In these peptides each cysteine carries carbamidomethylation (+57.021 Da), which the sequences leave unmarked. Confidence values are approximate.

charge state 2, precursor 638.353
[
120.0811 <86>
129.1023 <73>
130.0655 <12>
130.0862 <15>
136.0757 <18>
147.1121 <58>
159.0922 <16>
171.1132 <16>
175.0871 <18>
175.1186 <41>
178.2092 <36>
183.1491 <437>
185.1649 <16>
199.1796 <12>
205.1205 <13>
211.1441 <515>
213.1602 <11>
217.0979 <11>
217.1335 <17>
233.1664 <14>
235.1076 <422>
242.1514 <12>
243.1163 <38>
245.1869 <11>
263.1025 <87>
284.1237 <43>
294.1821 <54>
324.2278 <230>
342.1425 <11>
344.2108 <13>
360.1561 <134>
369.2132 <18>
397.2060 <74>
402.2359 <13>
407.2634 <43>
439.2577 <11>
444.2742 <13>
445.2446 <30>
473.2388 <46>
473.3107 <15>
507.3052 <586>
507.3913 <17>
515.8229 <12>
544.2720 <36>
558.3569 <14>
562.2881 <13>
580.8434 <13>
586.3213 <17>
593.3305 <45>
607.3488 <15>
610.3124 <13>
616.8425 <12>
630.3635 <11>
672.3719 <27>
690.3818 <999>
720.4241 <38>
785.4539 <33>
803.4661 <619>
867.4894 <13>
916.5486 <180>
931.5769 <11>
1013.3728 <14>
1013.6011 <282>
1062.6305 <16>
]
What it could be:
1) DFPILPGEIFK | high, 99%
PTMs: none
Elemental formula: C63H94N12O16
Calculated mass: 1274.6911 Da
Cleavages seen: 9 of 10
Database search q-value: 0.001
Peaks accounted for:
120.08: imm. F
129.10: y_1-H2O
130.09: y_1-NH3
147.11: y_1
183.15: int. PI-CO
211.14: int. PI
235.11: a_2
263.10: b_2
284.12: int. PGE
294.18: y_2
324.23: int. PIL
342.14: b_3-H2O
360.16: b_3
397.21: int. LPGE
402.24: y_7++
407.26: y_3
445.24: a_4
473.24: b_4
507.31: y_9++
544.27: int. PGEIF
580.84: y_10++
586.32: b_5
593.33: y_5
607.35: int. PILPGE
672.37: y_6-H2O
690.38: y_6
785.45: y_7-H2O
803.47: y_7
916.55: y_8
1013.60: y_9

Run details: Measured on Orbitrap Fusion ETD (HCD). No biological sample was used; the peptides were synthesised.